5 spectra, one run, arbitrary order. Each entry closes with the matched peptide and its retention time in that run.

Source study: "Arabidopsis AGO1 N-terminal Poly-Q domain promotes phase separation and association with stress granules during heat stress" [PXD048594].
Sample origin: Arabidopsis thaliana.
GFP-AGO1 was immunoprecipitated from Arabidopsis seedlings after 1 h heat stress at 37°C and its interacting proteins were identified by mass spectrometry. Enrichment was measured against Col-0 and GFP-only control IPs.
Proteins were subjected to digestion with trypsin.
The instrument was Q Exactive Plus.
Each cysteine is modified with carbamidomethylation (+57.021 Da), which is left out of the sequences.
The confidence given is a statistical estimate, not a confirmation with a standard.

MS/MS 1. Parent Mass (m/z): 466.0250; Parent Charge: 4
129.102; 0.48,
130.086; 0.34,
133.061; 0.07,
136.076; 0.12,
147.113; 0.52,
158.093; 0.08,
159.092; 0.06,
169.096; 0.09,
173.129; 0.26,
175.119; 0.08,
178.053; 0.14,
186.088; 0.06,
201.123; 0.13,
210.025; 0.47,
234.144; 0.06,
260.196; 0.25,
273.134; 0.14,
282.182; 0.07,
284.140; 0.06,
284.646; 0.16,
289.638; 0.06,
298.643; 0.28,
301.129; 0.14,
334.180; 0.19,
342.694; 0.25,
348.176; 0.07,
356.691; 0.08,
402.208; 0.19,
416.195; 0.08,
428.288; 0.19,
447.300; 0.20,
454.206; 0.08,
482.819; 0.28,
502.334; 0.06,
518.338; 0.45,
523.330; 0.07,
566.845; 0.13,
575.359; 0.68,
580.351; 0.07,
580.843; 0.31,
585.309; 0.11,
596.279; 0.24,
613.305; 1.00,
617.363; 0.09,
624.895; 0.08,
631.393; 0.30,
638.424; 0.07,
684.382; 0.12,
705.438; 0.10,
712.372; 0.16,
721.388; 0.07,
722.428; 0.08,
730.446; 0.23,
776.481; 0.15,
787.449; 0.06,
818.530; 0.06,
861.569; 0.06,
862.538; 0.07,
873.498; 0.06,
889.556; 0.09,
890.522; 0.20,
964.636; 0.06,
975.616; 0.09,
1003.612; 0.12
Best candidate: STRGPNVNAAVRPLPALK
Certainty: confident, 99%
Fragment matches:
  613.305 b6
  575.359 y11++
  147.113 y1
  129.102 y1-H2O
  518.338 y10++
  130.086 y1-NH3
  482.819 y9++
  298.643 b6-NH3++
  260.196 y2
  596.279 b6-NH3
  730.446 y14++
  447.300 y8++
  428.288 y4
  402.208 b4
  712.372 b7
  566.845 y11-NH3++
  684.382 a7
  585.309 a6
  169.096 int. PA
  356.691 b7++
  624.895 y12++
  158.093 int. NA-CO
  638.424 y6
  348.176 b7-NH3++
  282.182 int. LPA
  186.088 int. NA
  964.636 y9
RT (min): 101.2

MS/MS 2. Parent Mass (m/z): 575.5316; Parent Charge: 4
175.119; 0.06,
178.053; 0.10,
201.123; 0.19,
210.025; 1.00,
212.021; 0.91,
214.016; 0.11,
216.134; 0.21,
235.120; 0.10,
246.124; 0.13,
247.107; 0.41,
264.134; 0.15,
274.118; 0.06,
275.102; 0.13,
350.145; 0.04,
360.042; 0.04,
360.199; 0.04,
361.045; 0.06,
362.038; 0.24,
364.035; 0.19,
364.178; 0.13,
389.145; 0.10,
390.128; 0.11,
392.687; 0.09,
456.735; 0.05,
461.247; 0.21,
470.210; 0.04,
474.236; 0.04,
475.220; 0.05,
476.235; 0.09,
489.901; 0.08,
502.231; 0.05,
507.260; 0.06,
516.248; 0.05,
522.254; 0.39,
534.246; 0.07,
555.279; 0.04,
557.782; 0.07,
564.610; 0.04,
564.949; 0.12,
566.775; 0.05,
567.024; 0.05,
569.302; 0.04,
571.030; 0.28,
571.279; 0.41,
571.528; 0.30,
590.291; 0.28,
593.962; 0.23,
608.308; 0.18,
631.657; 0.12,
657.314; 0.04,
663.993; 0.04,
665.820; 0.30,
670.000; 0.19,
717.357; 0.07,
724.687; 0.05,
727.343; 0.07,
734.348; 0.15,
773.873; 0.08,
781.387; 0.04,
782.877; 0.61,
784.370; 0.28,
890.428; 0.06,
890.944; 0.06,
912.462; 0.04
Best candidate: QYDISKPHDTTTKGHETQGR
Certainty: confident, 99%
Fragment matches:
  782.877 y14++
  571.279 precursor-NH3++++
  522.254 y14+++
  665.820 y12++
  571.528 precursor-NH3++++ 13C
  590.291 y5
  784.370 y7
  571.030 precursor-H2O++++
  593.962 y16+++
  461.247 y4
  216.134 int. SK
  201.123 int. IS
  670.000 y18+++
  608.308 y11++
  734.348 y13++
  264.134 a2
  364.178 y6++
  275.102 b2-NH3
  564.949 y15+++
  631.657 y17+++
  390.128 b3-NH3
  235.120 int. PH
  389.145 b3-H2O
  476.235 b8-H2O++
  392.687 y7++
  489.901 y13+++
  773.873 y14-H2O++
  717.357 b6-H2O
  557.782 y10++
  727.343 y6
  534.246 b9-NH3++
  274.118 b2-H2O
  507.260 y9++
  175.119 y1
  502.231 b4-H2O
  456.735 y8++
  912.462 y8
  360.199 y3
  657.314 y12-NH3++
  350.145 int. PHD
RT (min): 89.2

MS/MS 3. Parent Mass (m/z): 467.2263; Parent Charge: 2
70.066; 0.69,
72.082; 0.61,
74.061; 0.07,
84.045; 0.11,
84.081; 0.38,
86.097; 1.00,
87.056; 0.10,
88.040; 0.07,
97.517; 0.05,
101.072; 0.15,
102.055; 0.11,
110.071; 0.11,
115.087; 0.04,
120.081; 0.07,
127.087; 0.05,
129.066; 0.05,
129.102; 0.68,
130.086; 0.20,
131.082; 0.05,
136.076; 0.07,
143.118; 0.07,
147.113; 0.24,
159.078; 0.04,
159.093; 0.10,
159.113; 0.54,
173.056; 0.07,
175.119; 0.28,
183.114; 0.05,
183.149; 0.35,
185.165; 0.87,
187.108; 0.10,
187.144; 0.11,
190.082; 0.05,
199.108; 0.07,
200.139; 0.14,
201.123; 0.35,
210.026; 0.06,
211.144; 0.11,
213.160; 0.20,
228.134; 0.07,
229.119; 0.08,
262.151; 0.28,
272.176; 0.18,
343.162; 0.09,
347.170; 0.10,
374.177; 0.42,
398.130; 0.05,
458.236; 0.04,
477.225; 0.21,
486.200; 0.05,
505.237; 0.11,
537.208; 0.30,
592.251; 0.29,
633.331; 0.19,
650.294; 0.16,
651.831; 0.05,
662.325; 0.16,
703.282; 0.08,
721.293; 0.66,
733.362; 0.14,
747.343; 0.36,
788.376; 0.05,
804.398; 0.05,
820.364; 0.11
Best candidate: SVPICDSR
Certainty: confident, 99%
Fragment matches:
  86.097 imm. L/I
  70.066 imm. P
  72.082 imm. V
  159.113 a2
  374.177 y6++
  747.343 y6
  537.208 y4
  262.151 y2
  175.119 y1
  650.294 y5
  187.108 b2
  88.040 imm. D
  486.200 int. PICD
RT (min): 38.7

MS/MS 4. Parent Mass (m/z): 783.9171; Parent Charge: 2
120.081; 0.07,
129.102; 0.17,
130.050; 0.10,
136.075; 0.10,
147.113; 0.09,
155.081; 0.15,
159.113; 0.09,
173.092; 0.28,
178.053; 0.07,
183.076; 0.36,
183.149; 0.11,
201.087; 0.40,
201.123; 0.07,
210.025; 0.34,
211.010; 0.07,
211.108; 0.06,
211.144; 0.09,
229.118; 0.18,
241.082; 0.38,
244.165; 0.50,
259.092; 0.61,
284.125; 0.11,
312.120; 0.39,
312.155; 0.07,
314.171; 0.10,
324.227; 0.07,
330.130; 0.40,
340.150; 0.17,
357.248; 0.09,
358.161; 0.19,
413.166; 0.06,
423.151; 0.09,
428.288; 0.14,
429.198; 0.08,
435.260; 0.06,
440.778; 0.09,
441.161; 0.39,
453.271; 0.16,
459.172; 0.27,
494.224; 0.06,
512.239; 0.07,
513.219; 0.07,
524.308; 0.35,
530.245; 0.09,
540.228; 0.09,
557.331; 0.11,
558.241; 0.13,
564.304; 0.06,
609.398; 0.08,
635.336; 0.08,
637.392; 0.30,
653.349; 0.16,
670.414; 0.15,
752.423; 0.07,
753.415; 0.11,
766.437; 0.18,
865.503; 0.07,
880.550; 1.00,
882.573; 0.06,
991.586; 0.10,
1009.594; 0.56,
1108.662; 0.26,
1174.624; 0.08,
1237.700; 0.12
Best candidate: EAEEVEPILEALPK
Certainty: confident, 99%
Fragment matches:
  880.550 y8
  259.092 int. EE
  1009.594 y9
  244.165 y2
  201.087 b2
  330.130 b3
  312.120 b3-H2O
  441.161 b4-H2O
  241.082 int. EE-H2O
  183.076 b2-H2O
  524.308 int. PILEA
  637.392 int. PILEAL
  173.092 a2
  459.172 b4
  1108.662 y10
  358.161 int. EEV
  229.118 int. EV
  340.150 int. EEV-H2O
  129.102 y1-H2O
  453.271 int. EPIL
  670.414 y6
  428.288 y4
  558.241 b5
  1237.700 y11
  557.331 y5
  183.149 int. PI-CO
  991.586 y9-H2O
  314.171 int. LEA
  540.228 b5-H2O
  440.778 y8++
  530.245 a5
  211.144 int. PI
  357.248 y3
  147.113 y1
  429.198 int. AEEV
  324.227 int. PIL
  201.123 int. EV-CO
  211.108 int. EV-H2O
RT (min): 124.8

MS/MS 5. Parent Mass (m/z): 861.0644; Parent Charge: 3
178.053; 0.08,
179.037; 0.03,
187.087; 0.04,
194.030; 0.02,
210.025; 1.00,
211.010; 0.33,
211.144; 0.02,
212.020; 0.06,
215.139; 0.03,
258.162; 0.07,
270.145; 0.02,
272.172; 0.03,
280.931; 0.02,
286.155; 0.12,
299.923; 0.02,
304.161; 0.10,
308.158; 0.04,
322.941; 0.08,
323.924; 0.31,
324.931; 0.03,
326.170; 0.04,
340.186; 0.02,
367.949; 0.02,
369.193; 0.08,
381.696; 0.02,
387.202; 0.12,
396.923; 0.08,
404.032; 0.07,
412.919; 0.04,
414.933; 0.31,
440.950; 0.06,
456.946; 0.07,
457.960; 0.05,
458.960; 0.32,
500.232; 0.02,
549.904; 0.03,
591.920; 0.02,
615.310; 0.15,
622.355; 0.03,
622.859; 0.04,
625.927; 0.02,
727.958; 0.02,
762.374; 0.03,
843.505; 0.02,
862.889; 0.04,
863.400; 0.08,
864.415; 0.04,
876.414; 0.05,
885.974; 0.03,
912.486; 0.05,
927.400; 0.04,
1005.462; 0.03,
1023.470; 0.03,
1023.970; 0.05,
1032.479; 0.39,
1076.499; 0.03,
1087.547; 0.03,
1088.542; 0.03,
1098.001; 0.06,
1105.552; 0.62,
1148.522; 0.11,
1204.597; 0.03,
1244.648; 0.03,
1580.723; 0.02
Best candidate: VWTMPLEGSSSSDKAESSSTNQPR
Certainty: confident, 99%
Fragment matches:
  1032.479 y20++
  286.155 b2
  387.202 b3
  1148.522 y22++
  369.193 b3-H2O
  258.162 a2
  1098.001 y21++
  876.414 y8
  1023.970 y20-NH3++
  927.400 y18++
  862.889 y17++
  1005.462 y9
  1023.470 y20-H2O++
  1076.499 y10
  1204.597 y11
  272.172 y2
  340.186 int. PLE
  1580.723 y15
  500.232 b4-H2O
RT (min): 89.0